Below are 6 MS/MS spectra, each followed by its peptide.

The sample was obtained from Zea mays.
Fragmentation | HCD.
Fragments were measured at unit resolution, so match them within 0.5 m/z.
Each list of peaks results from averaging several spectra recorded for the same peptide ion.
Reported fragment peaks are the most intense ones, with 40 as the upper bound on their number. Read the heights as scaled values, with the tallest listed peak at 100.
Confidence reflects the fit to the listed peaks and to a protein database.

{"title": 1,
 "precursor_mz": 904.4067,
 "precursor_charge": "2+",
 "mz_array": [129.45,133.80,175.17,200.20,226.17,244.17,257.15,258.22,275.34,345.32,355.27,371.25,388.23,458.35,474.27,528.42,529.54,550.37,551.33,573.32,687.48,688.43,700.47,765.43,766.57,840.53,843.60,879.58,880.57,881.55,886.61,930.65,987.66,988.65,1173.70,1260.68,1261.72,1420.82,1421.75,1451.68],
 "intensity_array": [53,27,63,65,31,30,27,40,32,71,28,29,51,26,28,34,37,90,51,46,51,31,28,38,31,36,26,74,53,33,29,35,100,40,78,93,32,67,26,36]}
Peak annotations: 175.17 = y1+; 345.32 = y3+; 458.35 = y4+; 529.54 = y5+; 843.60 = y8+; 930.65 = y9+; 987.66 = y10+; 1173.70 = y12+; 1260.68 = y13+; 1420.82 = y14+; 388.23 = b3+; 371.25 = b3-NH3+; 200.20 = a2+; 988.65 = y10+ 13C; 1261.72 = y13+ 13C; 1421.75 = y14+ 13C
Best hit: NLC[Carbamidomethyl]C[Carbamidomethyl]SGEGSENAAIAVR
Est. probability: 99%
Not ruled out: none
Modified residues: carbamidomethylation on C3 and carbamidomethylation on C4; Calculated mass: 1806.7989 Da; Matched intensity: 47%

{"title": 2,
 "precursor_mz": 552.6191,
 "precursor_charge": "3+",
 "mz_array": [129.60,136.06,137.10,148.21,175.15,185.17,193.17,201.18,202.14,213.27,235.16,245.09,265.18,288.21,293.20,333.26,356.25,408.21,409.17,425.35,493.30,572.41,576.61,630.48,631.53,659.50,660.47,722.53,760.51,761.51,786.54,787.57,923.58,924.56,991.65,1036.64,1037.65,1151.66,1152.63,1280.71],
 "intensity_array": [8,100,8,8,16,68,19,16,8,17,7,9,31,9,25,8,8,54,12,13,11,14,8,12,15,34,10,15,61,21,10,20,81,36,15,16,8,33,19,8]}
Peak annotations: 175.15 = y1+; 288.21 = y2+; 425.35 = y3+; 572.41 = y4+; 659.50 = y5+; 760.51 = y6+; 923.58 = y7+; 1036.64 = y8+; 1151.66 = y9+; 576.61 = y9++; 1280.71 = y10+; 722.53 = y11++; 213.27 = b2+; 185.17 = a2+; 136.06 = Imm-Y; 660.47 = y5+ 13C; 761.51 = y6+ 13C; 924.56 = y7+ 13C; 1037.65 = y8+ 13C; 1152.63 = y9+ 13C
Best hit: LVYEDIYTSFHIR
Est. probability: 99%
Not ruled out: none
Modified residues: none; Calculated mass: 1654.8355 Da; Matched intensity: 66%; Protein: DNA-directed RNA polymerase subunit beta (rpoB, P16023)

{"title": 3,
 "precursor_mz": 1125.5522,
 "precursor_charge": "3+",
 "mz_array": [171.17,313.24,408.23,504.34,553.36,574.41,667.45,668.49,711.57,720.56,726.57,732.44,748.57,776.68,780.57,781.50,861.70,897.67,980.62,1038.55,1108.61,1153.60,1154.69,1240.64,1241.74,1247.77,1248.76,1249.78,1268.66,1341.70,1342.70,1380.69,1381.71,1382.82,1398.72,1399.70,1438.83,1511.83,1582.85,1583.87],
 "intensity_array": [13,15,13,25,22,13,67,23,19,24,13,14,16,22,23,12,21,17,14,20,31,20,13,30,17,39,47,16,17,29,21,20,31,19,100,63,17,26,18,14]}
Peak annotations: 504.34 = y4+; 667.45 = y5+; 780.57 = y6+; 1038.55 = y8+; 1153.60 = y9+; 1240.64 = y10+; 1341.70 = y11+; 1398.72 = y12+; 1511.83 = y13+; 1582.85 = y14+; 1108.61 = b11+; 1268.66 = b12+; 1381.71 = b13+; 1438.83 = b14+; 776.68 = b15++; 861.70 = b17++; 1380.69 = y12-H2O+; 574.41 = a6+; 668.49 = y5+ 13C; 781.50 = y6+ 13C; 1154.69 = y9+ 13C; 1241.74 = y10+ 13C; 1342.70 = y11+ 13C; 1382.82 = b13+ 13C; 1399.70 = y12+ 13C; 1583.87 = y14+ 13C
Best hit: NTSAEVIQHGAC[Carbamidomethyl]LGLGLAALGTSDEEIYEDIK
Est. probability: 99%
Not ruled out: none
Modified residues: carbamidomethylation on C12; Calculated mass: 3373.6348 Da; Matched intensity: 72%

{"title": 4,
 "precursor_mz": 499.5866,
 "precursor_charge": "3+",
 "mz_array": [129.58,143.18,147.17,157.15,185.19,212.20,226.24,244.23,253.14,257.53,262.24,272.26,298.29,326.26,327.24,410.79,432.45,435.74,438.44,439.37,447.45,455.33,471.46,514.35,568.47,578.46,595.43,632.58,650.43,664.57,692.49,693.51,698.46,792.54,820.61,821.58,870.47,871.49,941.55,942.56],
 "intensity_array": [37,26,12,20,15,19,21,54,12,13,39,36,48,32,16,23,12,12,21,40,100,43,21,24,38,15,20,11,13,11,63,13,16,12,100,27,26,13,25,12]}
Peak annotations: 262.24 = y2+; 514.35 = y4+; 698.46 = y6+; 272.26 = y7+++; 941.55 = y9+; 471.46 = y9++; 438.44 = y13+++; 692.49 = y14++; 185.19 = b2+; 244.23 = y2-H2O+; 439.37 = b5-H2O+; 435.74 = y8++ or b10++; 870.47 = y8+ or b10+; 942.56 = y9+ 13C
Best hit: LAQGSVAGDAIHDSR
Est. probability: 99%
Not ruled out: none
Modified residues: none; Calculated mass: 1495.7379 Da; Matched intensity: 36%

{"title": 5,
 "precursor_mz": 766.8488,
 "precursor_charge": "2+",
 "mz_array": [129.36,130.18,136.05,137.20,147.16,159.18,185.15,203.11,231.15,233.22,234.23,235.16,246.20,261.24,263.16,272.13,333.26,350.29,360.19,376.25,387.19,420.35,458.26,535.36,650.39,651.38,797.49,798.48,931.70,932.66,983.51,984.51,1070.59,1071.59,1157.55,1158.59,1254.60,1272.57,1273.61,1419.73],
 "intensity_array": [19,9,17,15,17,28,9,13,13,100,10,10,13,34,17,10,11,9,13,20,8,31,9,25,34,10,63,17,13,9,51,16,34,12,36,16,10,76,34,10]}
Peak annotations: 147.16 = y1+; 246.20 = y2+; 333.26 = y3+; 420.35 = y4+; 535.36 = y5+; 650.39 = y6+; 797.49 = y7+; 983.51 = y8+; 1070.59 = y9+; 1157.55 = y10+; 1272.57 = y11+; 1419.73 = y12+; 261.24 = b2+; 376.25 = b3+; 1254.60 = y11-H2O+; 233.22 = a2+; 159.18 = Imm-W; 651.38 = y6+ 13C; 798.48 = y7+ 13C; 984.51 = y8+ 13C; 1071.59 = y9+ 13C; 1158.59 = y10+ 13C; 1273.61 = y11+ 13C
Best hit: LFDSSWFDDSSVK
Est. probability: 99%
Not ruled out: none
Modified residues: none; Calculated mass: 1531.6831 Da; Matched intensity: 77%; Protein: Indole-3-acetaldehyde oxidase (AO1, O23887)

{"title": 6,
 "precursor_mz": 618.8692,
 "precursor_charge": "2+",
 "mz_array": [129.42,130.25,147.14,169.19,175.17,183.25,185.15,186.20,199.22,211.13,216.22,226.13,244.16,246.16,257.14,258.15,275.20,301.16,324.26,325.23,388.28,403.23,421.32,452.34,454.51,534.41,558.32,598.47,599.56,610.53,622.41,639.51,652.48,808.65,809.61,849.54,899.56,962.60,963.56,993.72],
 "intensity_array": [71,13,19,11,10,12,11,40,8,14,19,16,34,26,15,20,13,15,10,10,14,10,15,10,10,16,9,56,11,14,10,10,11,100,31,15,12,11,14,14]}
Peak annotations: 147.14 = y1+; 275.20 = y2+; 388.28 = y3+; 598.47 = y5+; 808.65 = y7+; 993.72 = y9+; 244.16 = b2+; 301.16 = b3+; 639.51 = b6+; 849.54 = b8+; 962.60 = b9+; 257.14 = y2-H2O+; 258.15 = y2-NH3+; 226.13 = b2-H2O+; 622.41 = b6-NH3+; 216.22 = a2+; 599.56 = y5+ 13C; 809.61 = y7+ 13C
Best hit: NEGKPLPLIQK
Est. probability: 99%
Not ruled out: none
Modified residues: none; Calculated mass: 1235.7238 Da; Matched intensity: 54%